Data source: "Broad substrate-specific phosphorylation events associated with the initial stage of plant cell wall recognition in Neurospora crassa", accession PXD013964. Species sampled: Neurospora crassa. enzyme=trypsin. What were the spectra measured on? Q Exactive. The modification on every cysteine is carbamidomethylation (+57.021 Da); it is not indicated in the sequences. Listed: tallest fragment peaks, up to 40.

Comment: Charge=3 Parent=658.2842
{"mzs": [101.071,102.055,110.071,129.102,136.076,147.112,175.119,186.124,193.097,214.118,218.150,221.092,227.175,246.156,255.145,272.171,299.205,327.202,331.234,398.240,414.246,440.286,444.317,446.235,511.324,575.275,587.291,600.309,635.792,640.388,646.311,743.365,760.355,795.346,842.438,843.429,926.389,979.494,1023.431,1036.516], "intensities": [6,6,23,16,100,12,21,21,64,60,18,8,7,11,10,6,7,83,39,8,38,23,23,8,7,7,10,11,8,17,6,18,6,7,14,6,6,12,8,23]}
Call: GYYDDDAHGHVE[+14.0157]ADAAPR (good)
Modified residues: methylation on E12; Formula: C84H117N25O31; Calculated mass: 1971.8347 Da; Precursor error: -2.0 ppm; Intensity explained: 47%; Bond coverage: 11 of 17; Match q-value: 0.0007; Protein match: Woronin body major protein (hex-1, P87252)
Assigned peaks:
H immonium	110.071
Y immonium	136.076
y1+	175.119
a2+	193.097
b2+	221.092
y2-NH3+	255.145
y2+	272.171
y4+	414.246
y11++	587.291
y6+	600.309
y7+	743.365
y15++	795.346
y8+	842.438
y9+	979.494
y10+	1036.516